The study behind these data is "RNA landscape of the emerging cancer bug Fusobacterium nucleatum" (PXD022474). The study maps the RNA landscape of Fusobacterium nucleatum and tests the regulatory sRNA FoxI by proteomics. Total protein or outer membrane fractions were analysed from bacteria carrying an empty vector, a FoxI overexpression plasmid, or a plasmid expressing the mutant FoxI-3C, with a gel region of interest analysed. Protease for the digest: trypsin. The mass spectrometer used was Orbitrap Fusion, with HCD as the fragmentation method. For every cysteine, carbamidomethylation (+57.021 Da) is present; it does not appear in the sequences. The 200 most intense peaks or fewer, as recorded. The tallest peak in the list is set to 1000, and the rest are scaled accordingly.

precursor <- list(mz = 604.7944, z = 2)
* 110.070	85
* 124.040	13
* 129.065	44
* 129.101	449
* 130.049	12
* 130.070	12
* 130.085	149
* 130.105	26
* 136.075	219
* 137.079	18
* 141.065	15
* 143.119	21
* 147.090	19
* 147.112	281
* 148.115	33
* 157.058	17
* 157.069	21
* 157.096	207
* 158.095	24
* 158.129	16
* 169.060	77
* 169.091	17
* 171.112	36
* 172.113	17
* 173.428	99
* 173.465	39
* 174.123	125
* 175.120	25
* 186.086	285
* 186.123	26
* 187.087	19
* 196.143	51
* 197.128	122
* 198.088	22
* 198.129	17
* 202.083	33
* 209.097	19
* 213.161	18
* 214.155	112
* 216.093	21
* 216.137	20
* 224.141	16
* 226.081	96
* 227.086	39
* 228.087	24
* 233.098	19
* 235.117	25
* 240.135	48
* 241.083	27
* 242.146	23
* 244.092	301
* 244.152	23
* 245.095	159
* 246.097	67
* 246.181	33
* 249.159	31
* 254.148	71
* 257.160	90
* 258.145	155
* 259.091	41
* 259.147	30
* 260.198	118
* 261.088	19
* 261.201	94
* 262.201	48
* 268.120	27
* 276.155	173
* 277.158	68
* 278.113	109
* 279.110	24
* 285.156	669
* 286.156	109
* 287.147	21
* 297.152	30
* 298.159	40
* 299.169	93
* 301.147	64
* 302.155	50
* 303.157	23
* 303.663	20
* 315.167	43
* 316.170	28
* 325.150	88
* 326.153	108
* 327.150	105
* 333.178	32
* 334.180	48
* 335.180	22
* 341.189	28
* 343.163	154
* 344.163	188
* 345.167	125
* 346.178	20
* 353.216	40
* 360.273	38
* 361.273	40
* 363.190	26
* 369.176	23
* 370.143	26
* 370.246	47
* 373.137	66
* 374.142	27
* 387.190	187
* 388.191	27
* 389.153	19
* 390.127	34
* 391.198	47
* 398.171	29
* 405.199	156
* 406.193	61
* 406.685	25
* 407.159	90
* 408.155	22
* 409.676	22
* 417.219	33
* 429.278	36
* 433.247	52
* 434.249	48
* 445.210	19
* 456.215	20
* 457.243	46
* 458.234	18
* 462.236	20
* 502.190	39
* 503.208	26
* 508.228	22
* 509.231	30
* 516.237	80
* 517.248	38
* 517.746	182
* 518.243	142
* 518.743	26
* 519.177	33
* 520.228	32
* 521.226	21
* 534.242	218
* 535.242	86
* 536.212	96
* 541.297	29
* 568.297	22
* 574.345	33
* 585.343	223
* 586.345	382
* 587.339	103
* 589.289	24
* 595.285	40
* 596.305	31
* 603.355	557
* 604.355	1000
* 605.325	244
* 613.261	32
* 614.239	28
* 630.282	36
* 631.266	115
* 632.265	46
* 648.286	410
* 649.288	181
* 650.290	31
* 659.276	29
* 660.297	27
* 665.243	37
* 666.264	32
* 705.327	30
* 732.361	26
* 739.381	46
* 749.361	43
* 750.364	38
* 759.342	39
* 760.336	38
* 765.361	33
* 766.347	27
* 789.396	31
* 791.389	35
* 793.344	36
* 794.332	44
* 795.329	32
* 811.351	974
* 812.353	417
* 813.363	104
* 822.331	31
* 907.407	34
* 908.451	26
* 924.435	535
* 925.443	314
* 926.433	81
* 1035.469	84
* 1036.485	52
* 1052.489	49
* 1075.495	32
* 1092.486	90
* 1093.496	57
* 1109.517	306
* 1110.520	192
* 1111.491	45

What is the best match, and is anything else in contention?
VGQIYNEEEK (0.99)

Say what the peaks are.
811.351 (y_6) | 285.156 (b_3) | 924.435 (y_7) | 129.101 (a_2) | 812.353 (y_6 isotope) | 648.286 (y_5) | 925.443 (y_7 isotope) | 1109.517 (y_9) | 244.092 (int. NE) | 186.086 (int. GQ) | 147.112 (y_1) | 136.075 (Y immonium) | 534.242 (y_4) | 157.096 (b_2) | 1110.520 (y_9 isotope) | 387.190 (y_3-H2O) | 517.746 (y_8-H2O 2+) | 649.288 (y_5 isotope) | 276.155 (y_2) | 405.199 (y_3) | 258.145 (y_2-H2O) | 130.085 (y_1-NH3) | 518.243 (y_8-H2O 2+ isotope) | 631.266 (y_5-NH3) | 278.113 (int. YN) | 813.363 (y_6 2nd isotope) | 226.081 (int. NE-H2O) | 407.159 (int. YNE) | 1092.486 (y_9-NH3) | 257.160 (a_3) | 535.242 (y_4 isotope) | 1035.469 (y_8-NH3) | 516.237 (y_4-H2O) | 277.158 (int. IY) | 373.137 (int. NEE) | 1093.496 (y_9-NH3 isotope) | 1052.489 (y_8) | 391.198 (int. IYN) | 632.265 (y_5-NH3 isotope) | 794.332 (y_6-NH3) | 259.091 (int. EE) | 793.344 (y_6-H2O) | 630.282 (y_5-H2O) | 907.407 (y_7-NH3) | 148.115 (y_1 isotope) | 795.329 (y_6-NH3 isotope) | 650.290 (y_5 2nd isotope) | 249.159 (int. IY-CO) | 259.147 (y_2-H2O isotope) | 374.142 (int. NEE isotope) | 388.191 (y_3-H2O isotope) | 241.083 (int. EE-H2O) | 518.743 (y_8-H2O 2+ 2nd isotope) | 462.236 (int. GQIY) | 187.087 (int. GQ isotope) | 137.079 (Y immonium isotope)